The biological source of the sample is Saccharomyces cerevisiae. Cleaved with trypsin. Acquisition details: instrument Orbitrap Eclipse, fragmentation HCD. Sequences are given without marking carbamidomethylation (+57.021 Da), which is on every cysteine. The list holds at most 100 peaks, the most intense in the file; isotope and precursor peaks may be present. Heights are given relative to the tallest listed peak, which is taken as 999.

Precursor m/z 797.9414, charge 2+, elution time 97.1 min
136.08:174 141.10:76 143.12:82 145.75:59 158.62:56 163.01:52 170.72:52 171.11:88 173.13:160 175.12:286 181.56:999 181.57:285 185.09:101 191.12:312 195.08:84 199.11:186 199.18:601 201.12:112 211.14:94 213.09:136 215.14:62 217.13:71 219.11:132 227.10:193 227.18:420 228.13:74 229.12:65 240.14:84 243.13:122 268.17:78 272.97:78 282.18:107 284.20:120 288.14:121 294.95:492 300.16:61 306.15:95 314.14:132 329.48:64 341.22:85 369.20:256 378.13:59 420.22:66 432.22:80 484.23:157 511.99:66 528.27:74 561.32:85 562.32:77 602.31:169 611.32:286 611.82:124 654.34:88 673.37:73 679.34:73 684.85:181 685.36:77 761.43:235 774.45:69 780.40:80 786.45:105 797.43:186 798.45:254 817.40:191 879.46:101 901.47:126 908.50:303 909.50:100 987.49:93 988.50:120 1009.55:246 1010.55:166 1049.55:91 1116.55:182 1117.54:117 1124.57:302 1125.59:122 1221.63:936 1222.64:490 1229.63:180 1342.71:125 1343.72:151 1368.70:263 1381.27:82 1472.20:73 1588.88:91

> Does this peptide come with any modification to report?
No, nothing to report.

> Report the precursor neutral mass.
Taking the proton mass 1.00728 off the m/z and then multiplying by 2 gives 1593.868 Da.

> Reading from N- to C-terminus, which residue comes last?
That is arginine (R).

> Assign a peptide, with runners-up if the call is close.
LIFPDTFSICLLR
Confidence in the match: very strong
Next best: none in contention

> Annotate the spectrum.
175.12 = y1, 199.18 = a2, 227.18 = b2, 314.14 = PDT internal, 561.32 = y4, 602.31 = y10-H2O^2, 611.32 = y10^2, 611.82 = y10^2+i, 684.85 = y11^2, 685.36 = y11^2+i, 761.43 = y6, 908.50 = y7, 909.50 = y7+i, 1009.55 = y8, 1010.55 = y8+i, 1124.57 = y9, 1221.63 = y10, 1222.64 = y10+i, 1368.70 = y11

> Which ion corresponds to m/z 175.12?
At m/z 175.12: y1, corresponding to the last residue (R), charge 1+.

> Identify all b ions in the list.
b2.

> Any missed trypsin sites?
Zero.

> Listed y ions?
y1, y4, y6, y7, y8, y9, y10 and y11.